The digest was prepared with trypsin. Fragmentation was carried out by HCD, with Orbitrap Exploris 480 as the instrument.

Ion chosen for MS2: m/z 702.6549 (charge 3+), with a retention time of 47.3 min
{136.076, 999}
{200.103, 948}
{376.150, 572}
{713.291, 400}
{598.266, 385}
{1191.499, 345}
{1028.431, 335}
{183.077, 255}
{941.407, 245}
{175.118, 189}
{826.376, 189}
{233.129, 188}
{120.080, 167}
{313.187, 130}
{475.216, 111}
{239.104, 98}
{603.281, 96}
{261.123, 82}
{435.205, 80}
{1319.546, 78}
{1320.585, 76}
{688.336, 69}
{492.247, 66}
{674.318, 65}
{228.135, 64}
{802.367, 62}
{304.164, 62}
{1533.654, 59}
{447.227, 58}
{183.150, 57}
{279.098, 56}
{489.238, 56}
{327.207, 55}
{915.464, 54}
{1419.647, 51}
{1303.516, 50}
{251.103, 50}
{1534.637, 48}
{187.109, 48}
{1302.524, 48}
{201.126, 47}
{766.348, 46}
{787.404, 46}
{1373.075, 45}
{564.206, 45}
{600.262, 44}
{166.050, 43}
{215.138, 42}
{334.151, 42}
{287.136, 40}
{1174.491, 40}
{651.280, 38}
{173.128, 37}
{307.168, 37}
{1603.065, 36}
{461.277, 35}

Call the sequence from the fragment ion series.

The precursor is at m/z 702.6549, its charge is 3+, and its neutral mass is 2104.943 Da.

From the C-terminus, the y series, with water plus one proton (19.018) as its origin:
y1 175.118: +156.100 = R
y2 304.164: +129.046 = E
y3 435.205: +131.041 = M
y4 598.266: +163.061 = Y
y5 713.291: +115.025 = D
y6 826.376: +113.085 = L/I
y7 941.407: +115.031 = D
y8 1028.431: +87.024 = S
y9 1191.499: +163.068 = Y
y10 1319.546: +128.047 = Q
y12 1533.654: +214.108 = maybe D + V; order not shown
Last y ion to whole peptide (MH+): 572.30 = a stretch of undetermined residues

Series: b; read from: N-terminus; start: a proton (1.007):
b2 200.103: +199.096 = maybe A + Q; order not shown
b3 313.187: +113.084 = L/I
b(n) 688.336: +375.149 = a stretch of undetermined residues
b(n) 787.404: +99.068 = V
b(n) 915.464: +128.060 = Q

Across the two ladders, b 313.187 to the complement of y 1533.654: 260.12 = maybe L/I + M(+15.99), or P + Y; order not shown
Across the two ladders, b 688.336 to the complement of y 1533.654: 115.03 = D

These singly charged ions give only part of the sequence: <gap 199.096>L<gap 260.12>DVQYSDLDYMER. Each L may be isoleucine.

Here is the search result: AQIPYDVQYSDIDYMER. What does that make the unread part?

- AQ: calculated 199.096, observed 199.096
- PY: calculated 260.116, observed 260.12
The peptide's calculated mass is 2104.941 Da.

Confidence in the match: 0.99
Annotation:
- 175.12: y1
- 304.16: y2
- 435.21: y3
- 598.27: y4
- 713.29: y5
- 826.38: y6
- 941.41: y7
- 1028.43: y8
- 1191.50: y9
- 1319.55: y10
- 1533.65: y12
- 200.10: b2
- 313.19: b3
- 688.34: b6
- 787.40: b7
- 915.46: b8
- 287.14: y2-17
- 1174.49: y9-17
- 1302.52: y10-17
- 651.28: y10-18(2+)
- 183.08: b2-17
- 228.14: int(VQ)
- 233.13: int(PY-28)
- 251.10: int(YS)
- 261.12: int(PY)
- 279.10: int(YD)
- 376.15: int(PYD)
- 475.22: int(PYDV)
- 489.24: int(IPYD)
- 603.28: int(PYDVQ)
- 136.08: immonium Y
- 1303.52: y10-17 iso1